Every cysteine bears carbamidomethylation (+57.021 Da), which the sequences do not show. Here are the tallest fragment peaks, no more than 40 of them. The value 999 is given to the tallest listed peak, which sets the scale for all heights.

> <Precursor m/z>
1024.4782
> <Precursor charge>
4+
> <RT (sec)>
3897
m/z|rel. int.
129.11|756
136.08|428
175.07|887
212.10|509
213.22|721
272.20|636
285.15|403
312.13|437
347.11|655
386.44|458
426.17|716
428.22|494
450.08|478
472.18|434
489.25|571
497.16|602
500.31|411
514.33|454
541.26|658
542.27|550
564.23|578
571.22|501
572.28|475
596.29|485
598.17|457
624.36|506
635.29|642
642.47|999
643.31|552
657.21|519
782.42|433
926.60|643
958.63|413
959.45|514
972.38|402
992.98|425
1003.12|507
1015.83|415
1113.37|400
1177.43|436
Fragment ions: imm(Y) (136.08), y1 (175.07), b3 (428.22), y3 (450.08), b4 (541.26), y4 (564.23), b5-H2O (624.36), y5 (635.29), b5 (642.47), b5 13C (643.31), y6 (782.42)
Best hit: KLWLTPSQQTDGINPDVNATPGGYNSVSDEQM(ox)ANQM(ox)R
Match confidence: 90%
Chemical formula: C171H268N50O63S2; Calculated mass: 4093.8746 Da; Precursor mass error: +2.2 ppm; Explained intensity: 31%; Bonds covered: 8 of 36; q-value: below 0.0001; From protein: Putative virion structural protein 24 (SPN3US_0255, G5DEZ8); Location: 255-291; Species: Salmonella phage; Stretches of unproven order: K1-W3, P6-Q31, Q35-M36

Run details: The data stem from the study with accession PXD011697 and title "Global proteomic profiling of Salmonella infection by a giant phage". The material is from Salmonella phage SPN3US. The sample: material: cells; medium: M9CA medium with glucose. Digestion enzyme: trypsin. The spectra were recorded on Orbitrap Fusion Lumos. Fragments were measured at unit resolution, so match them within 0.5 m/z.